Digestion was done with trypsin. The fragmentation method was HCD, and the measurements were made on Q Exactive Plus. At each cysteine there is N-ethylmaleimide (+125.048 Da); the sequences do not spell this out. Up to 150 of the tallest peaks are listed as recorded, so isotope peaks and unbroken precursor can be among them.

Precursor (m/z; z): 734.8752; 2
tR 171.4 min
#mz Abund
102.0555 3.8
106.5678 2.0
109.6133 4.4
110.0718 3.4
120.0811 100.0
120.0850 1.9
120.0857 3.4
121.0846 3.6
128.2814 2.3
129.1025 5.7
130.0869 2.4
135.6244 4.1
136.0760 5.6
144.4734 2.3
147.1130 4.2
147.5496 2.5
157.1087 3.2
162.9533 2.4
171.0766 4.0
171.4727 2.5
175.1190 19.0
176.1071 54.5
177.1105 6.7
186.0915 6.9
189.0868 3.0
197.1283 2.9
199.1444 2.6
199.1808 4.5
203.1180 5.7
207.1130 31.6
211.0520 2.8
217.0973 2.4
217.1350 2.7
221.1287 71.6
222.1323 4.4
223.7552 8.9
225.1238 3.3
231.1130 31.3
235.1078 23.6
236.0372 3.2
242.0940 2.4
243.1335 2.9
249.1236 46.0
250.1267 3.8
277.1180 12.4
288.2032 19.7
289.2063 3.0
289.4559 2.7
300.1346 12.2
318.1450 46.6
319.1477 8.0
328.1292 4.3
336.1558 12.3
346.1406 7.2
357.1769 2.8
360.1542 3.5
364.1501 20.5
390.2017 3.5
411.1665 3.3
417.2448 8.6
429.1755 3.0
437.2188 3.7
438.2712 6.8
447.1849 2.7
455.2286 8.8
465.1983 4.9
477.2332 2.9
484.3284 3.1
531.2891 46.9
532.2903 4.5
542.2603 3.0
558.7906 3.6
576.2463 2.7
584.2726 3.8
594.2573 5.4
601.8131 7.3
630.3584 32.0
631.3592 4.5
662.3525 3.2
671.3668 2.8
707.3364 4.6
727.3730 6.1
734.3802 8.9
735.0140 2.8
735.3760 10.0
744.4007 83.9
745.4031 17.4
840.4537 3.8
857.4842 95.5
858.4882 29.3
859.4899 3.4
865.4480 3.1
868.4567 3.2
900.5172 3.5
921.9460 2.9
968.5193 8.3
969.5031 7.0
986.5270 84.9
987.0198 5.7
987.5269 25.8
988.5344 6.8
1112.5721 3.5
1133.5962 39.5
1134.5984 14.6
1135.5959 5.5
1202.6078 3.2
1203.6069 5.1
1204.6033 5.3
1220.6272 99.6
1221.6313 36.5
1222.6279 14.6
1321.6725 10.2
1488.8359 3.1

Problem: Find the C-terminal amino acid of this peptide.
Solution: Arginine (R).

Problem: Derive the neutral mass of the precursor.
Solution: 1467.736 Da = 2 × (m/z − 1.00728).

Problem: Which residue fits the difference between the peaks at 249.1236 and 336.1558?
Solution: The peaks are 87.0322 apart, matching serine (S) with residue mass 87.0320.

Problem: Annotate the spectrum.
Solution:
175.1190 y1
288.2032 y2
417.2448 y3
531.2891 y4
630.3584 y5
744.4007 y6
857.4842 y7
986.5270 y8
1133.5962 y9
1220.6272 y10
1321.6725 y11
249.1236 b2
336.1558 b3
157.1087 y1-H2O
727.3730 y6-NH3
840.4537 y7-NH3
968.5193 y8-H2O
969.5031 y8-NH3
558.7906 y9-NH3^2
1202.6078 y10-H2O
1203.6069 y10-NH3
601.8131 y10-H2O^2
231.1130 b2-H2O
318.1450 b3-H2O
594.2573 b5-H2O
707.3364 b6-H2O
221.1287 a2
171.0766 internal TS-H2O
189.0868 internal TS
207.1130 internal SF-CO
217.0973 internal SF-H2O
225.1238 internal EL-H2O
235.1078 internal SF
243.1335 internal EL
277.1180 internal FE
346.1406 internal SFE-H2O
357.1769 internal ELN
364.1501 internal SFE
390.2017 internal FEL
465.1983 internal TSFE
477.2332 internal SFEL
102.0555 imm(E)
120.0811 imm(F)
121.0846 imm(F) isotope
222.1323 a2 isotope
250.1267 b2 isotope
289.2063 y2 isotope
319.1477 b3-H2O isotope
532.2903 y4 isotope
631.3592 y5 isotope
745.4031 y6 isotope
858.4882 y7 isotope
859.4899 y7 2nd isotope
987.5269 y8 isotope
988.5344 y8 2nd isotope
1134.5984 y9 isotope
1135.5959 y9 2nd isotope
1204.6033 y10-NH3 isotope
1221.6313 y10 isotope
1222.6279 y10 2nd isotope

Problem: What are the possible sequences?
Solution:
1. FTSFELNVNELR [confident]

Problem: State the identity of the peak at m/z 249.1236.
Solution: Ion b2 is the peak at m/z 249.1236: the first 2 residues (FT), charge 1+.

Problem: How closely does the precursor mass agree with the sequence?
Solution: That is an error of 0.0 ppm, since the calculated m/z is 734.8752.